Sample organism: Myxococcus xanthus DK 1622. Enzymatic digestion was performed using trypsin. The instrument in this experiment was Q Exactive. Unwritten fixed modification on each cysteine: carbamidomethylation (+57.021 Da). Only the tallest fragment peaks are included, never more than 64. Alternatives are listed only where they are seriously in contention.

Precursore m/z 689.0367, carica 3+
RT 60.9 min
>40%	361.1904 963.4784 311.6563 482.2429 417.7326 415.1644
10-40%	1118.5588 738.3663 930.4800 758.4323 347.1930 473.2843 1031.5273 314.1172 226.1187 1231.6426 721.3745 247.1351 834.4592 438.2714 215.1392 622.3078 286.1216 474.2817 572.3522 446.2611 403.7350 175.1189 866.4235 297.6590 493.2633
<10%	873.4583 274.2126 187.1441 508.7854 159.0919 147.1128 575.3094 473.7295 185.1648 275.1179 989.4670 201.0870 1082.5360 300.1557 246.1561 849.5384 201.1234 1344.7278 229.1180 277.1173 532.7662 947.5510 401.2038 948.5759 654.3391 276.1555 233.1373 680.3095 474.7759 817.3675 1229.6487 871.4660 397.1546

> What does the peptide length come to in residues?
The peptide is 19 residues long.

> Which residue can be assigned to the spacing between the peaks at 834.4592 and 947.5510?
Observed difference: 113.0918. Matching residue: leucine or isoleucine (L/I). Residue mass: 113.0841.

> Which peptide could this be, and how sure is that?
RAGAHEVLLSTGDWVAQVR (prob. 99%)

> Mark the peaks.
y1 (175.12), y4 (473.28), y5 (572.35), y6 (758.43), y7 (873.46), y8 (930.48), y9 (1031.53), y10 (1118.56), y11 (1231.64), y12 (1344.73), b5 (493.26), b5^2+ (247.14), b6 (622.31), b6^2+ (311.66), b7 (721.37), b7^2+ (361.19), b8 (834.46), b8^2+ (417.73), b9 (947.55), b13^2+ (654.34), b10-H2O^2+ (508.79), b14-H2O^2+ (738.37), LS internal (201.12), EV internal (229.12), Imm-W (159.09)

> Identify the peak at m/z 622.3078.
The peak at m/z 622.3078 is b6: the first 6 residues (RAGAHE), charge 1+.

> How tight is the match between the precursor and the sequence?
The expected m/z is 689.0361, making the error +0.9 ppm.

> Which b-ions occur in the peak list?
b5, b6, b7, b8, b9 and b13.

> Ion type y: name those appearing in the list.
y1, y4, y5, y6, y7, y8, y9, y10, y11 and y12.